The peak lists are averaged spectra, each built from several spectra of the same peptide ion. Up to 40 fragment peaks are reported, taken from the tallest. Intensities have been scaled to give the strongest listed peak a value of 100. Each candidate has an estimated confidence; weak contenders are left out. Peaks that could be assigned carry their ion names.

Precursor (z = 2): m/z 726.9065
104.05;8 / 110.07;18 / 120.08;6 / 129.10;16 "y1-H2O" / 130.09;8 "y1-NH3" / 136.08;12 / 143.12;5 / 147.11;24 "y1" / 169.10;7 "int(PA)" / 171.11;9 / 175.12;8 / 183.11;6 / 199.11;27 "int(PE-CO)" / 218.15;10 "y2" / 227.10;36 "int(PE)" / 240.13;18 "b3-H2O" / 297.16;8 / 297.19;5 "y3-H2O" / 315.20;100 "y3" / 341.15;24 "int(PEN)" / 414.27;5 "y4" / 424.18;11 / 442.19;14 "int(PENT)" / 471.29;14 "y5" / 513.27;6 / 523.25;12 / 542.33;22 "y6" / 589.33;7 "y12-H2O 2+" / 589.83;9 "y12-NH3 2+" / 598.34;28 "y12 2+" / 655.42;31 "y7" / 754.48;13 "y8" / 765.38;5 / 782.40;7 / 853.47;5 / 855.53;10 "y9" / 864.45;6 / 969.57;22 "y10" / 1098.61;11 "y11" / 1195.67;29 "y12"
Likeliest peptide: GSIPENTVIAGVPAK
Confidence: 0.99
Mods: none | Calculated mass: 1451.7984 Da | Matched intensity: 79% | Bonds covered: 12 of 14 | Protein match: Putative lipopolysaccharide biosynthesis O-acetyl transferase WbbJ (wbbJ, P37750) | Residues: 167-181

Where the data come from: The sample was prepared from Escherichia coli. Ions fragmented via HCD.